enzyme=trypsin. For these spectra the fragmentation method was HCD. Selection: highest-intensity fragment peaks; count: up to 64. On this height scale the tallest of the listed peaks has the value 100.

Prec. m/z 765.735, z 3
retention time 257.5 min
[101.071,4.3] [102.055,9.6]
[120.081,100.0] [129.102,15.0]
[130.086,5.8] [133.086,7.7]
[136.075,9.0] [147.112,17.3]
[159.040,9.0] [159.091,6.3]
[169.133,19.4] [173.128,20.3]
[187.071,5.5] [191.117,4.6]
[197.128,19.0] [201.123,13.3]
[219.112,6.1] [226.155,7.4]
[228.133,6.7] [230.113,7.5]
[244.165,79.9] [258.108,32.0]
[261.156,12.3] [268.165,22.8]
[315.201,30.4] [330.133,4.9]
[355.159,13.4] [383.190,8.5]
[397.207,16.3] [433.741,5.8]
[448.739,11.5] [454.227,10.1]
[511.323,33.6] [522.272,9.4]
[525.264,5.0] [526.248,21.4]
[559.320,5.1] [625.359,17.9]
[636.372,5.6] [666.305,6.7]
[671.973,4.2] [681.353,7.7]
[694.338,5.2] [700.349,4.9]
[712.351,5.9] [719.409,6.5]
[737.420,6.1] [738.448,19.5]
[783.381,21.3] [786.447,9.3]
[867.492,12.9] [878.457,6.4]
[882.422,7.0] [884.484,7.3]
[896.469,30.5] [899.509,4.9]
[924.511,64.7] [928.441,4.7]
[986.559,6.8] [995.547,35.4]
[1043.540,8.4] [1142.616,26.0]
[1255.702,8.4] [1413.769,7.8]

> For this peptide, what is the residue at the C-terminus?
Lysine, K.

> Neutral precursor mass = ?
The m/z less the proton mass (1.00728), all multiplied by 3, is 2294.183 Da.

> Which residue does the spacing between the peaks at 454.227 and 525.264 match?
A residue mass of 71.037, that of alanine (A), matches the observed gap of 71.037.

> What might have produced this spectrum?
(carb)-DVPVAEEVSALFAGELNPVAPK - confident

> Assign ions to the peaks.
ion	m/z
imm(E)	102.055
imm(F)	120.081
y1-H2O	129.102
y1-NH3	130.086
y1	147.112
b1	159.040
VP-CO internal	169.133
GE internal	187.071
FA-CO internal	191.117
VP internal	197.128
FA internal	219.112
y2-H2O	226.155
LN internal	228.133
a2	230.113
y2	244.165
b2	258.108
PVA internal	268.165
y3	315.201
b3	355.159
PVAE internal	397.207
b4	454.227
y5	511.323
b5	525.264
PVAEE internal	526.248
y6	625.359
y7	738.448
y8	867.492
b8	882.422
y9	924.511
y10	995.547
y11	1142.616
y12	1255.702
y14	1413.769

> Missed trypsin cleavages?
Zero missed sites.

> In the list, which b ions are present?
b1, b2, b3, b4, b5 and b8.

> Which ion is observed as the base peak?
Peak m/z 120.081 -> imm(F): the immonium ion of phenylalanine.